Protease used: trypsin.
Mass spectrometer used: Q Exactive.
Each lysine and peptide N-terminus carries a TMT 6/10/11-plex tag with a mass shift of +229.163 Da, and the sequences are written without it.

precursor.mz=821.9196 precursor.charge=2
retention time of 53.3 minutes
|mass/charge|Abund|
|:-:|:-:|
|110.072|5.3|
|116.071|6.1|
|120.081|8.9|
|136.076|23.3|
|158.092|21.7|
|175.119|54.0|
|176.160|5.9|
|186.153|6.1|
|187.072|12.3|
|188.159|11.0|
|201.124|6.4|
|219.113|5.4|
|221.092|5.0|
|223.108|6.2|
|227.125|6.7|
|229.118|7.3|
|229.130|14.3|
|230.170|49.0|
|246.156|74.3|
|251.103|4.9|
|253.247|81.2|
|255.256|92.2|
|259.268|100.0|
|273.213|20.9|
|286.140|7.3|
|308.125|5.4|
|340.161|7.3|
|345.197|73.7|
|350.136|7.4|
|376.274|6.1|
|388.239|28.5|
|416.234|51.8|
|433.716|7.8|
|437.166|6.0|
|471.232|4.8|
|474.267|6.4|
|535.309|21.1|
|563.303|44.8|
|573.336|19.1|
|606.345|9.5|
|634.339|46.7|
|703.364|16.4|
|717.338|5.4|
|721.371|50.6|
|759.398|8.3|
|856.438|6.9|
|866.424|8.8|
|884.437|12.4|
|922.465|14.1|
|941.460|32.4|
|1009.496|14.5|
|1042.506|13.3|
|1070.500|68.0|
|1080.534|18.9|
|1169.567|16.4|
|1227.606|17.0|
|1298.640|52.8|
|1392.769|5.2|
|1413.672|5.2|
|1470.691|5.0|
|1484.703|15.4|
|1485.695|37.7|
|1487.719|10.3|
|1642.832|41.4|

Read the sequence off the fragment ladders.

Neutral mass 1641.825 Da (precursor m/z 821.9196, 2+).

y ladder from the C-terminus, baseline water + proton = 19.018:
y1 175.119: +156.101 = R
y2 246.156: +71.037 = A
y4 474.267: +228.111 = a gap, perhaps D + L/I, or E + V, or M + P
y5 573.336: +99.069 = V
y 759.398: +186.062 = a gap, perhaps W, or A + D, or E + G
y 922.465: +163.067 = Y
y 1009.496: +87.031 = S
y 1080.534: +71.038 = A
y 1227.606: +147.072 = F
y 1298.640: +71.034 = A
Whole peptide (MH+) minus the last y ion: 344.19 = D with the terminal +229.16

Start at 1.007 (a proton) and follow the b series from the N-terminus:
b1 345.197: +344.190 = D with the terminal +229.16
b2 416.234: +71.037 = A
b3 563.303: +147.069 = F
b4 634.339: +71.036 = A
b5 721.371: +87.032 = S
b6 884.437: +163.066 = Y
b7 941.460: +57.023 = G
b8 1070.500: +129.040 = E
b9 1169.567: +99.067 = V

Putting the steps together: DAFASYGEV<gap 228.111>AR. This is not a full sequence.

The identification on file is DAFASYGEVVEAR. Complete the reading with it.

VE accounts for the 228.111 gap (calc. 228.111).
Total: 1641.820 Da calculated, 1641.825 Da from the precursor.

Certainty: secure
Annotated peaks: {"120.08": "imm F", "136.08": "imm Y", "158.09": "y1-NH3", "175.12": "y1", "187.07": "GE internal", "201.12": "EV-CO internal", "219.11": "AF internal", "221.09": "YG internal", "223.11": "SY-CO internal", "229.12": "EV internal", "229.13": "y2-NH3", "230.17": "whole tag", "246.16": "y2", "251.10": "SY internal", "286.14": "GEV internal", "308.13": "SYG internal", "345.20": "b1", "350.14": "YGE internal", "388.24": "a2", "416.23": "b2", "437.17": "SYGE internal", "474.27": "y4", "535.31": "a3", "563.30": "b3", "573.34": "y5", "606.35": "a4", "634.34": "b4", "703.36": "b5-H2O", "721.37": "b5", "759.40": "y7", "856.44": "a6", "866.42": "b6-H2O", "884.44": "b6", "922.47": "y8", "941.46": "b7", "1009.50": "y9", "1042.51": "a8", "1070.50": "b8", "1080.53": "y10", "1169.57": "b9", "1227.61": "y11", "1298.64": "y12", "1642.83": "p"}